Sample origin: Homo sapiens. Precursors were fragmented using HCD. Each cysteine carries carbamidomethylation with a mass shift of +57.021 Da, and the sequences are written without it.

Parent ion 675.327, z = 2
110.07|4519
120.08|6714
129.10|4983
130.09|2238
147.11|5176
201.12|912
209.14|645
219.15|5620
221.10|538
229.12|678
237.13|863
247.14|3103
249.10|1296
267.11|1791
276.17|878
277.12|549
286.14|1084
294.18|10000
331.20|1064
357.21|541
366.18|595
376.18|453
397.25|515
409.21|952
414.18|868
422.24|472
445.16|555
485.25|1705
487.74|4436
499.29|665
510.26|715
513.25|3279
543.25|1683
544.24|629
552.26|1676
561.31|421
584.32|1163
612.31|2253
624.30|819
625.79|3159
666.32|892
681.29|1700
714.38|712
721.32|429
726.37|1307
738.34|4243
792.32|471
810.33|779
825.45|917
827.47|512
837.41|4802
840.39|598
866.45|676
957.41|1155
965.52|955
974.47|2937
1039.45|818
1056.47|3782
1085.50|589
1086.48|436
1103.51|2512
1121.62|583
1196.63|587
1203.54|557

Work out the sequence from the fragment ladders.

The precursor appears at m/z 675.327 with charge 2+; its neutral mass is 1348.639 Da.

Starting from water plus a proton (19.018), the y series reads from the C-terminus:
y1 147.11: +128.09 = K
y2 294.18: +147.07 = F
y3 409.21: +115.03 = D
y4 510.26: +101.05 = T
y5 624.30: +114.04 = N
y6 738.34: +114.04 = N
y7 837.41: +99.07 = V
y8 974.47: +137.06 = H
y9 1103.51: +129.04 = E
Delta mass, final y ion to intact peptide (MH+): 246.14 = a mass that would fit F + V

b fragments, read from the N-terminus, starting with one proton (1.007):
b2 247.14: +246.13 = a mass that would fit F + V
b3 376.18: +129.04 = E
b4 513.25: +137.07 = H
b5 612.31: +99.06 = V
b7 840.39: +228.08 = a mass that would fit M + P, or N + N
b9 1056.47: +216.08 = a mass that would fit D + T, or E + S
b10 1203.54: +147.07 = F
What is left from the last b ion to MH+ less water: 128.10 = K

The steps fix [gap 246.13]EHVNNTDFK, where a mass stands for residues that they leave open.

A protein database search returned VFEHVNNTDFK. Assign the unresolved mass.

246.13 Da is VF, whose residues add up to 246.137.
Peptide mass: 1348.641 Da (calculated).

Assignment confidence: 99%
Labelled peaks: 294.18 -> y2 | 120.08 -> immonium F | 219.15 -> a2 | 147.11 -> y1 | 129.10 -> y1-H2O | 837.41 -> y7 | 110.07 -> immonium H | 487.74 -> y8++ | 738.34 -> y6 | 1056.47 -> b9 | 513.25 -> b4 | 625.79 -> y10++ | 247.14 -> b2 | 974.47 -> y8 | 1103.51 -> y9 | 612.31 -> b5 | 130.09 -> y1-NH3 | 267.11 -> internal EH | 485.25 -> a4 | 543.25 -> y9-H2O++ | 552.26 -> y9++ | 249.10 -> internal EH-H2O | 584.32 -> a5 | 409.21 -> y3 | 666.32 -> p-H2O++ | 276.17 -> y2-H2O | 414.18 -> internal FEH | 237.13 -> internal HV | 624.30 -> y5 | 1039.45 -> b9-NH3 | 510.26 -> y4 | 209.14 -> internal HV-CO | 840.39 -> b7 | 366.18 -> internal EHV | 1085.50 -> y9-H2O | 1203.54 -> b10 | 445.16 -> internal NNTD | 277.12 -> internal FE | 376.18 -> b3 | 1086.48 -> y9-NH3 | 721.32 -> y6-NH3
Likely also present: TSSKPPGAVPSNALTNPAPSK [z=3] - 331.20 -> y3 | 499.29 -> y5 | 714.38 -> y7 | 825.45 -> b9 | 1196.63 -> y12